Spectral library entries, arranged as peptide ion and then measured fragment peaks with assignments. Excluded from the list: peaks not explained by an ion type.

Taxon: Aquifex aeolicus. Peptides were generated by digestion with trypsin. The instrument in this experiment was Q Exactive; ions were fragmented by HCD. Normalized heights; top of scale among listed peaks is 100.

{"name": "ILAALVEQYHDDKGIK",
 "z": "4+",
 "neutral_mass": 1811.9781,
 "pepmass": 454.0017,
 "mz": [157.133,185.129,185.165,199.181,213.161,227.176,256.166,260.196,298.213,317.219,341.255,369.250,406.715,445.313,482.337,488.251,543.271,543.765,560.343,607.795,608.296,616.799,666.333,675.366,722.875,758.394,793.919,812.427,975.488,1086.513],
 "abundance": [42,38,30,100,17,47,48,21,22,19,25,49,15,27,13,12,15,28,13,58,59,65,61,28,54,42,19,33,43,12],
 "assignment": ["internal-LA-CO","internal-LA","internal-LV-CO","a2","internal-LV","b2","internal-LAA","y2","b3","y3","a4","b4","y7++","y4","b5","y8++","y9-H2O++","y9-NH3++","y5","y10-H2O++","y10-H2O++ M+1","y10++","y11++","y6","y12++","y13++","y14++","y7","y8","y9-NH3"]}
Confidence: 99%